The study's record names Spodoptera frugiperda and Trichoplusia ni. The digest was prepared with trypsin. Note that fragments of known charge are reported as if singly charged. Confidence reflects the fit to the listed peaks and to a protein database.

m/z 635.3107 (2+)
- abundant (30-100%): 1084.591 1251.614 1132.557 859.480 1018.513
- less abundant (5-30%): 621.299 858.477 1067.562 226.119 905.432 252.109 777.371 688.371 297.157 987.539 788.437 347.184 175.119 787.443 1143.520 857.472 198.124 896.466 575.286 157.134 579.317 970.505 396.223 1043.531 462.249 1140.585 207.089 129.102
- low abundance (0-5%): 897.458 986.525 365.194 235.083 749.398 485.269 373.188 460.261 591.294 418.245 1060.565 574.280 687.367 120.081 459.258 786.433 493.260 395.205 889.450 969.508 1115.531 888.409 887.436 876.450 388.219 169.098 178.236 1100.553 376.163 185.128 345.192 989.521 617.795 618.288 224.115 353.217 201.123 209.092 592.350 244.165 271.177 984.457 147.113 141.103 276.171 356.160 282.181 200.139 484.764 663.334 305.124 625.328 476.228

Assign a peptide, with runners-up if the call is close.
HNLQWEGMVR, probability 99%

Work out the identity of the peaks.
| m/z | ion |
|---|---|
| 1132.557 | y9 |
| 1018.513 | y8 |
| 905.432 | y7 |
| 252.109 | b2 |
| 777.371 | y6 |
| 347.184 | b3-H2O |
| 175.119 | y1 |
| 462.249 | y4 |
| 365.194 | b3 |
| 235.083 | b2-NH3 |
| 591.294 | y5 |
| 1115.531 | y9-NH3 |
| 888.409 | y7-NH3 |
| 224.115 | a2 |
| 476.228 | b4-NH3 |

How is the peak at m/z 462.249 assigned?
m/z 462.249 = y4; the last 4 residues (GMVR), charge 1+.

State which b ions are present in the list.
b2 and b3.

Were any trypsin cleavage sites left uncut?
Missed cleavages: none.